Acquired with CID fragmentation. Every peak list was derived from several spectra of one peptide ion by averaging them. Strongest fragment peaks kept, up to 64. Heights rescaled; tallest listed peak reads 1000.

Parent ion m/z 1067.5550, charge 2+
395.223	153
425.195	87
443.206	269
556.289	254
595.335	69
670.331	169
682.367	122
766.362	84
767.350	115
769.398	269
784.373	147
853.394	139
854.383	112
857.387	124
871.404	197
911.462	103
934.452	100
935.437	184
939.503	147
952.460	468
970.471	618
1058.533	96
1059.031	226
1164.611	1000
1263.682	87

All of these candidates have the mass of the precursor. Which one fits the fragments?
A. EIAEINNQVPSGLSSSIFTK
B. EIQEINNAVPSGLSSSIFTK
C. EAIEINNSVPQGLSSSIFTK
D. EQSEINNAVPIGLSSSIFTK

Choose C, EAIEINNSVPQGLSSSIFTK.

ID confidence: 99%
Assignments: y3 at 395.223, b4-H2O at 425.195, b4 at 443.206, b5 at 556.289, y5 at 595.335, b6 at 670.331, y6 at 682.367, b7-H2O at 766.362, b7-NH3 at 767.350, y7 at 769.398, b7 at 784.373, b8-H2O at 853.394, b8-NH3 at 854.383, b8 at 871.404, y9 at 939.503, b9-H2O at 952.460, b9 at 970.471, parent-H2O++ at 1058.533, parent-NH3++ at 1059.031, y11 at 1164.611, y12 at 1263.682